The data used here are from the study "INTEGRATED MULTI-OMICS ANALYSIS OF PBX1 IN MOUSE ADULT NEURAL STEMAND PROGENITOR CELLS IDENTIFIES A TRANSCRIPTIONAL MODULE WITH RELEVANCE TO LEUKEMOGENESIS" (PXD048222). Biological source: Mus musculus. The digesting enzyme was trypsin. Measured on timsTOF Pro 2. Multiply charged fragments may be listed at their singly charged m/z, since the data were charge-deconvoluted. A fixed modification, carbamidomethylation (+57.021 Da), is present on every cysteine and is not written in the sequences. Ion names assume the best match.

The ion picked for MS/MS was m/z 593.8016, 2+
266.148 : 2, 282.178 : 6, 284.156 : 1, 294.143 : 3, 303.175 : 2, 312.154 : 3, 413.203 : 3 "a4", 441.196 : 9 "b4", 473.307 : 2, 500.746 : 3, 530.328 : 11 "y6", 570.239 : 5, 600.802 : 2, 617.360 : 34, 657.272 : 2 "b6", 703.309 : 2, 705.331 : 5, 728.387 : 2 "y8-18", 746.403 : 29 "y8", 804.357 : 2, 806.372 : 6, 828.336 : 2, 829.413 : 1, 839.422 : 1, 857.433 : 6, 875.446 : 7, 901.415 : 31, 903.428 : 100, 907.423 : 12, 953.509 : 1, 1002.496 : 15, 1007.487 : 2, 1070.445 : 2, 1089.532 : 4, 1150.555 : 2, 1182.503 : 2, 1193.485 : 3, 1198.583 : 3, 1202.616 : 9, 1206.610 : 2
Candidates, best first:
  (pyro)-QETVTDLAAAGK 60%